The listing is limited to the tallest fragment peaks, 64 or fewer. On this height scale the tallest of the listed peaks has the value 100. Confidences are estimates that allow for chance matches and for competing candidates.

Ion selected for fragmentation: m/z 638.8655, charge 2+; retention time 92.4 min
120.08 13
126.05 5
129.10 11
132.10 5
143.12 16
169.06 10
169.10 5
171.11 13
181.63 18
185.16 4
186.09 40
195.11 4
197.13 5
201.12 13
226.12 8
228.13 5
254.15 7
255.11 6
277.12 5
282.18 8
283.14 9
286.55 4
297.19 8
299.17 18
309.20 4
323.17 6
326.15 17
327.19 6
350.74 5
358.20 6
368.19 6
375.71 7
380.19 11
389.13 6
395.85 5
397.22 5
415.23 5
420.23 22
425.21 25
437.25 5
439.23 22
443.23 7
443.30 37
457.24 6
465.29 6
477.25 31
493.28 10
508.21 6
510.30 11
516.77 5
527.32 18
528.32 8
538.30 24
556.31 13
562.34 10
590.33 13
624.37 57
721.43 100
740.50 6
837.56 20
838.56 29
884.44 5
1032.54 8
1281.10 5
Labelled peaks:
| m/z | ion |
|---|---|
| 132.10 | y1 |
| 527.32 | y5 |
| 624.37 | y6 |
| 721.43 | y7 |
| 171.11 | b2 |
| 228.13 | b3 |
| 443.23 | b6 |
| 556.31 | b7 |
| 1032.54 | b12 |
| 425.21 | b6-H2O |
| 538.30 | b7-H2O |
| 143.12 | a2 |
| 415.23 | a6 |
| 528.32 | a7 |
| 186.09 | internal AGG |
| 283.14 | internal PQG |
| 299.17 | internal QGL |
| 323.17 | internal PPQ |
| 380.19 | internal PPQG |
| 420.23 | internal PPPQ |
| 477.25 | internal PPPQG |
| 493.28 | internal PPQGL |
| 590.33 | internal PPPQGL |
ID: VAGGGTIPPPQGLL
Certainty: confident
PTMs: none; Molecular formula: C58H97N15O17; Calculated monoisotopic mass: 1275.7187 Da; Matched intensity: 55%; Peptide ends: one end was not made by the enzyme

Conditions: Sample organism: Arabidopsis thaliana. Sample conditions: genotype: DCS1 overexpression (YFP tag); treatment: immunoprecipitation bait DCS1 (YFP tag). The digest was prepared with trypsin. Data were collected with HCD fragmentation on Orbitrap Fusion.